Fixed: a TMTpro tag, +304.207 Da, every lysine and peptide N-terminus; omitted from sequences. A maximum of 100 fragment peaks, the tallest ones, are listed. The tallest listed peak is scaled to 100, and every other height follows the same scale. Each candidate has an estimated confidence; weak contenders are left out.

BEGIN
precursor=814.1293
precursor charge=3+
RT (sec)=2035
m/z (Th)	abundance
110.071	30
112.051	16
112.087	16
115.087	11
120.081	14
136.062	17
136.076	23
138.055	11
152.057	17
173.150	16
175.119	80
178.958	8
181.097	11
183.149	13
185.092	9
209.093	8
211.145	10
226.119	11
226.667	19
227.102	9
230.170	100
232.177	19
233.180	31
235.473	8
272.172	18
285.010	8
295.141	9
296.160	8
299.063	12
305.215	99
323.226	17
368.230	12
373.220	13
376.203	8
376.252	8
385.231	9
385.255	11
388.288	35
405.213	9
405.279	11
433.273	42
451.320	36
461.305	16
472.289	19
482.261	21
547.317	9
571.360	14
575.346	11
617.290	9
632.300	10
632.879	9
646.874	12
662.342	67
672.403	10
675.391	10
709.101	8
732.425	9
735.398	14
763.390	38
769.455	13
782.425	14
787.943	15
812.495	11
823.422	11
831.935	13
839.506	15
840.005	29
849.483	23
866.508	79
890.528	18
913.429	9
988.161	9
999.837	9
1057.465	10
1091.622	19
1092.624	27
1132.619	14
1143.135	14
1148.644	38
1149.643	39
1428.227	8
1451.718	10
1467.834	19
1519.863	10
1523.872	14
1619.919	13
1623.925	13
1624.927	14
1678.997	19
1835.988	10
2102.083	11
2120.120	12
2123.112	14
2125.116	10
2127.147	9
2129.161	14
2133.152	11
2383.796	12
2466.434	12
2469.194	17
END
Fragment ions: 175.119 y1 +R, 385.255 y3 +PI, 472.289 y4 +S, 571.360 y5 +V, 672.403 y6 +T, 769.455 y7 +P, 385.231 y7^2+, 866.508 y8 +P, 1091.622 y10 +PQ, 1148.644 y11 +G, 839.506 y13^2+ +PK, 433.273 b1 +Q, 547.317 b2 +N, 662.342 b3 +D, 763.390 b4 +T, 646.874 b6^2+ +PK, 675.391 b7^2+ +G, 787.943 b9^2+ +PQ, 368.230 y3-17, 849.483 y8-17, 405.279 a1, 735.398 a4, 296.160 internal PPT, 482.261 internal PPTVS, 812.495 internal PKGPQ, 112.087 imm R-17, 305.215 intact tag, 840.005 y13^2+ M+1, 1149.643 y11 M+1
Ranked matches:
#1 QNDTPKGPQPPTVSPIR, probability 0.99
Modifications: only the fixed ones | Chemical formula: C95[13C]14H180N26[15N]4O32 | Calculated monoisotopic mass: 2439.3731 Da | Error: -2.9 ppm | Protein: 28S rRNA (cytosine(4447)-C(5))-methyltransferase (NOP2, P46087) | Position in protein: 773-789 | Precursor neutral mass: 2439.366 Da | Residues the ladder does not order: P5-K6, P8-Q9, P15-I16

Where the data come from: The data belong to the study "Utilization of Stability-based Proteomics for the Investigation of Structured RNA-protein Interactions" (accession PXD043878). The biological source of the sample is Homo sapiens. Sample details: strain: LNCaP; material: nuclear lysate. Enzyme: trypsin. Instrument = Orbitrap Exploris 480; fragmentation = HCD.